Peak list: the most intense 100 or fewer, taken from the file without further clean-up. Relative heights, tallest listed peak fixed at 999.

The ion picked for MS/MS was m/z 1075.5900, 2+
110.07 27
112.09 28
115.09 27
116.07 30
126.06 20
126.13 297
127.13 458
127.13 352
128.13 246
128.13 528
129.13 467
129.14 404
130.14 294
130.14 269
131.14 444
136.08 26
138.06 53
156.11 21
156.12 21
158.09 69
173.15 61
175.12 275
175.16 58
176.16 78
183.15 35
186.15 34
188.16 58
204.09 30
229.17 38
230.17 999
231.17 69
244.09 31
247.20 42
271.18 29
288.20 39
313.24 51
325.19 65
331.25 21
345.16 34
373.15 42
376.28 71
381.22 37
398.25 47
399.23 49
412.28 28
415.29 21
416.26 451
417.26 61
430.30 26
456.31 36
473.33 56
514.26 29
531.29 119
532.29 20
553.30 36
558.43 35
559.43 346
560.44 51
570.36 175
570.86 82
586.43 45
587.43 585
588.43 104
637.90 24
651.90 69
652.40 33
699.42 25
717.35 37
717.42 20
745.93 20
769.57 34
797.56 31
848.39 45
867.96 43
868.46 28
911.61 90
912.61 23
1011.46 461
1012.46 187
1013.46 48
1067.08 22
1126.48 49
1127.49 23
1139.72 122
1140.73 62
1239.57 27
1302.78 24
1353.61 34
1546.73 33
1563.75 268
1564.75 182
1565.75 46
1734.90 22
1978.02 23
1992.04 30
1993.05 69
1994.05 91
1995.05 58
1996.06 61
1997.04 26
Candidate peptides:
  [+229.1629]-K[+229.1629]PLNIDYMGEDQLR (0.99)
PTMs: a TMT 6/10/11-plex tag on the N-terminus and a TMT 6/10/11-plex tag on K1 | Molecular formula: C89[13C]8H158N22[15N]2O28S | Calculated monoisotopic mass: 2149.1607 Da | Precursor error: +2.2 ppm | Species: Mus musculus | Measured neutral mass: 2149.165 Da | Order taken from the database: P2-L3
Interpreted peaks:
ion	m/z
y1	175.12
y2	288.20
y3	416.26
y4	531.29
y6	717.35
y7	848.39
y8	1011.46
y9	1126.48
y10	1239.57
y11	1353.61
y13	1563.75
b1	587.43
b3	797.56
b4	911.61
b6	1139.72
b7	1302.78
b7²⁺	651.90
b8²⁺	717.42
b9²⁺	745.93
b11	1734.90
b11²⁺	867.96
y1-NH3	158.09
y2-NH3	271.18
y3-H2O	398.25
y3-NH3	399.23
y4-NH3	514.26
y13-NH3	1546.73
a1	559.43
a3	769.57
parent-NH3²⁺	1067.08
DQ internal	244.09
PLN internal	325.19
PLNID internal	553.30
Imm-R-NH3	112.09
Imm-Y	136.08
intact tag	230.17
tag reporter	126.13
tag reporter	127.13
tag reporter	127.13
tag reporter	128.13
tag reporter	128.13
tag reporter	129.13
tag reporter	129.14
tag reporter	130.14
tag reporter	130.14
tag reporter	131.14
intact tag+i	231.17
y3+i	417.26
y4+i	532.29
a1+i	560.44
b1+i	588.43
b7²⁺+i	652.40
b11²⁺+i	868.46
b4+i	912.61
y8+i	1012.46
y8+2i	1013.46
y9+i	1127.49
b6+i	1140.73
y13+i	1564.75
y13+2i	1565.75

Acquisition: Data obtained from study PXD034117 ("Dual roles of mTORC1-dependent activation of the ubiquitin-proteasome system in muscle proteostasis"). The sample analysed here came from Mus musculus. For digestion, trypsin was used. Instrument = Q Exactive HF.